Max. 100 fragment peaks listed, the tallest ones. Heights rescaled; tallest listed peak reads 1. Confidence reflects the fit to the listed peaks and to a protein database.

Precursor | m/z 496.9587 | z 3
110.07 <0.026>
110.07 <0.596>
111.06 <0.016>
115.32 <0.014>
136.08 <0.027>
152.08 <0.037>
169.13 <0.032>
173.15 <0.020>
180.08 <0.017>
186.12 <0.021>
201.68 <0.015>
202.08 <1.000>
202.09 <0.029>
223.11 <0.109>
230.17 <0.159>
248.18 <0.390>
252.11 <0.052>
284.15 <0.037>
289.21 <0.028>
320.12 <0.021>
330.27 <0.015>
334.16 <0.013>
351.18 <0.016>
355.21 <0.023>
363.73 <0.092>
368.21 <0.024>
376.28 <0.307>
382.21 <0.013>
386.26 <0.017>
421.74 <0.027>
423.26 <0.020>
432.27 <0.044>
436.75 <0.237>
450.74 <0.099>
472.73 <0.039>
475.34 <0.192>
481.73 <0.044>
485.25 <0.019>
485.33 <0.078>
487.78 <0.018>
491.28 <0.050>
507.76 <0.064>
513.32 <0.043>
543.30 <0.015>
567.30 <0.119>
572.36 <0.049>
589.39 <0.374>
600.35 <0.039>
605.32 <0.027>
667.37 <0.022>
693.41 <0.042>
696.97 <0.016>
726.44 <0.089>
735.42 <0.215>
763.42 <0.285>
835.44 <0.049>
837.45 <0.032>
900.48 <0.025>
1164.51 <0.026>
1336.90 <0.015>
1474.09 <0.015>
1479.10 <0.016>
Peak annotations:
376.28 y1
475.34 y2
589.39 y3
726.44 y4
363.73 y4++
567.30 b3
763.42 b5
900.48 b6
450.74 b6++
507.76 b7++
572.36 y3-NH3
355.21 y4-NH3++
289.21 a1
735.42 a5
491.28 precursor-NH3+++
252.11 int(HN)
351.18 int(VHN)
110.07 Imm-H
136.08 Imm-Y
230.17 tag ion
Best match: [TMT6plex]-SYSPVHNVK[TMT6plex] (confidence 0.95)
Molecular formula: C62[13C]8H111N15[15N]2O18; Monoisotopic mass: 1487.8502 Da; Matched intensity: 51%; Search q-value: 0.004; Residues whose order the peaks leave open: S1-S3, P4-V5

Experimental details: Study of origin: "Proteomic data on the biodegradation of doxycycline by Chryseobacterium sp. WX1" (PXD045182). Organism of origin: Chryseobacterium sp. P567. Sample conditions: strain: WX1; material: cells; time: 24 h; medium: doxycycline degradation medium. The digest was prepared with trypsin. The instrument was Orbitrap Exploris 480, and the fragmentation method was HCD.